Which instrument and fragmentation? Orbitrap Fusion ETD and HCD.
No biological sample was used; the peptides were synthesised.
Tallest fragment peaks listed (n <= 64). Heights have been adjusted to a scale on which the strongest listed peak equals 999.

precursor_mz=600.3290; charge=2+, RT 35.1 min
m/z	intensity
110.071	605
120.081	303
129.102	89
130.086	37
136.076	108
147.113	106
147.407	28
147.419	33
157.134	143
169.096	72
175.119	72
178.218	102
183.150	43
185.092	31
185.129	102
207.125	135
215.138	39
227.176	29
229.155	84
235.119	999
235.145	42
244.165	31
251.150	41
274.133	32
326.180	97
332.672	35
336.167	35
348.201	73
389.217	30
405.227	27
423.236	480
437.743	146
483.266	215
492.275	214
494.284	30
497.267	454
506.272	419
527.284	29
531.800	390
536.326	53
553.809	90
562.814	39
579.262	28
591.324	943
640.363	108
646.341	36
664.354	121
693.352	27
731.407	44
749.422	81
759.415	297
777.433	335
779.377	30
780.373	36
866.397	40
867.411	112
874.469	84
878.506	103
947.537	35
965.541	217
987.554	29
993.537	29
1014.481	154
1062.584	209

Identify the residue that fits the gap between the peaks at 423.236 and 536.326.
The difference is 113.090, which corresponds to leucine or isoleucine (L/I), residue mass 113.084.

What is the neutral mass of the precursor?
The neutral mass is 1198.643 Da, from (m/z − 1.00728) × 2.

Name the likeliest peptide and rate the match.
{"HPSTLQLPHLG": "high, 99%"}

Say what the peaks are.
* 110.07 = imm. H
* 185.09 = int(PS)
* 207.13 = a2
* 215.14 = int(TL)
* 235.12 = b2
* 251.15 = int(HL)
* 326.18 = y3
* 332.67 = b6^2
* 348.20 = int(LPH)
* 389.22 = b7^2
* 405.23 = y4-H2O
* 423.24 = y4
* 437.74 = b8^2
* 483.27 = y9^2
* 497.27 = b9-H2O^2
* 506.27 = b9^2
* 527.28 = int(PSTLQ)
* 531.80 = y10^2
* 536.33 = y5
* 553.81 = b10-H2O^2
* 562.81 = b10^2
* 591.32 = prec-H2O^2
* 640.36 = int(PSTLQL)
* 646.34 = b6-H2O
* 664.35 = b6
* 749.42 = a7
* 759.42 = b7-H2O
* 777.43 = b7
* 874.47 = b8
* 878.51 = y8
* 947.54 = y9-H2O
* 965.54 = y9
* 993.54 = b9-H2O
* 1062.58 = y10

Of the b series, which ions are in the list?
b2, b6, b7, b8, b9 and b10.

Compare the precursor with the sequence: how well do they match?
theoretical_mz=600.3302; error=-2.0 ppm.

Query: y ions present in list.
y3, y4, y5, y8, y9 and y10.